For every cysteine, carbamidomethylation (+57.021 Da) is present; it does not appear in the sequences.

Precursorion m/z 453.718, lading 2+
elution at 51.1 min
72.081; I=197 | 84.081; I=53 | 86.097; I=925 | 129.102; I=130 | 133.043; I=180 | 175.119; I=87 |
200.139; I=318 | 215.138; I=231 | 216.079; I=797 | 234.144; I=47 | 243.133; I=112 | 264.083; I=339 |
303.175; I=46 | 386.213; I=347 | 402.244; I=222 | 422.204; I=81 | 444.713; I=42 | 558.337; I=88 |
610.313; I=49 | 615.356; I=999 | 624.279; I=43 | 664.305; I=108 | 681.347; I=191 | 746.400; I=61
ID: CMGGVVAGR
Certainty: 99%
Modified residues: only the fixed ones
Molecular formula: C35H63N13O11S2
Share of listed intensity explained: 40%
Bonds covered: 6 of 8
Neutral mass: 905.421 Da
Order not fixed by the main ion series: G4-V5, A7-G8
Fragment matches: 72.08 immonium V | 133.04 a1+ | 175.12 y1+ | 264.08 a2+ | 303.18 y3+ | 402.24 y4+ | 444.71 precursor-H2O++ | 558.34 y6+ | 615.36 y7+ | 746.40 y8+

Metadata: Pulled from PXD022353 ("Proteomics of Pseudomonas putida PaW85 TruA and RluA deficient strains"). Species: Pseudomonas putida KT2440. Digestion: trypsin. MS/MS acquired on LTQ Orbitrap XL.